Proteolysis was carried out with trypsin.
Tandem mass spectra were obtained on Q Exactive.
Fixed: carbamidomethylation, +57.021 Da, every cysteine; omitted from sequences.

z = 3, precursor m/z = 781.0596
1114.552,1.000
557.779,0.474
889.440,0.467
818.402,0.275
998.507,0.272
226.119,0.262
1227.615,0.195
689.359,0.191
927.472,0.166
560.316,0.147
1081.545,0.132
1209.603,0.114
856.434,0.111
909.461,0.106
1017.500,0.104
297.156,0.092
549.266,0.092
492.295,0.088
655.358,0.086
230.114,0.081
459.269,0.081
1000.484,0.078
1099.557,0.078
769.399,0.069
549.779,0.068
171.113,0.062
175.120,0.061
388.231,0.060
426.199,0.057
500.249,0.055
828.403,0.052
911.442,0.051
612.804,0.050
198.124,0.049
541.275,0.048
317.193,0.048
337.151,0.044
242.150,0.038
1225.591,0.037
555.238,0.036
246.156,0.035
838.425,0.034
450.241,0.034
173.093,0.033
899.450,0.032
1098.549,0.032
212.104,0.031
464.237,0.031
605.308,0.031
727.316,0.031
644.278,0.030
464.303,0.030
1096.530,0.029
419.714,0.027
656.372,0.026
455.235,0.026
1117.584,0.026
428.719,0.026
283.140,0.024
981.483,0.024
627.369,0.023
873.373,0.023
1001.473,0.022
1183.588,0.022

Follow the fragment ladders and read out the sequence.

The neutral mass of the precursor (m/z 781.0596, 3+) is 2340.157 Da.

In the y series, reading runs from the C-terminus and begins at water plus a proton (19.018):
y1 175.120: +156.102 = R
y2 246.156: +71.036 = A
y3 317.193: +71.037 = A
y4 388.231: +71.038 = A
y5 459.269: +71.038 = A
y6 560.316: +101.047 = T
y7 689.359: +129.043 = E
y8 818.402: +129.043 = E
y9 889.440: +71.038 = A
y10 1017.500: +128.060 = Q
y11 1114.552: +97.052 = P
From the final y ion to the full peptide (MH+): 1226.61 = a gap (residues unknown)

From the N-terminus, the b series, with one proton (1.007) as its origin:
b2 171.113: +170.106 = a mass that would fit A + V, or G + L/I
b3 242.150: +71.037 = A
b5 492.295: +250.145 = a mass that would fit H + L/I
b6 655.358: +163.063 = Y
b7 769.399: +114.041 = N
b8 856.434: +87.035 = S
b9 927.472: +71.038 = A
b10 998.507: +71.035 = A
b11 1099.557: +101.050 = T
b12 1227.615: +128.058 = Q

Sequence with mass gaps: [gap 170.106]A[gap 250.145]YNSAATQPQAEETAAAAR.

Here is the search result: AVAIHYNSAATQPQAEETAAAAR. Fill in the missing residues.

AV weighs 170.106, for the gap of 170.106.
IH weighs 250.143, for the gap of 250.145.
Peptide mass: 2340.146 Da (calculated).

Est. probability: 99%
Ion assignments: 171.11 -> b2, 173.09 -> int(AT), 175.12 -> y1, 198.12 -> int(QP-CO), 212.10 -> int(TQ-H2O), 226.12 -> int(QP), 230.11 -> int(TQ), 242.15 -> b3, 246.16 -> y2, 297.16 -> int(PQA), 317.19 -> y3, 388.23 -> y4, 419.71 -> b8-H2O++, 426.20 -> int(PQAE), 428.72 -> b8++, 455.24 -> b9-H2O++, 459.27 -> y5, 464.24 -> b9++, 492.30 -> b5, 500.25 -> y10-H2O++, 541.28 -> b11-H2O++, 549.27 -> y11-NH3++, 555.24 -> int(PQAEE), 557.78 -> y11++, 560.32 -> y6, 605.31 -> b12-H2O++, 612.80 -> y12-H2O++, 655.36 -> b6, 689.36 -> y7, 769.40 -> b7, 818.40 -> y8, 838.43 -> b8-H2O, 856.43 -> b8, 889.44 -> y9, 909.46 -> b9-H2O, 927.47 -> b9, 981.48 -> b10-NH3, 998.51 -> b10, 1017.50 -> y10, 1081.55 -> b11-H2O, 1096.53 -> y11-H2O, 1099.56 -> b11, 1114.55 -> y11, 1209.60 -> b12-H2O, 1225.59 -> y12-NH3, 1227.62 -> b12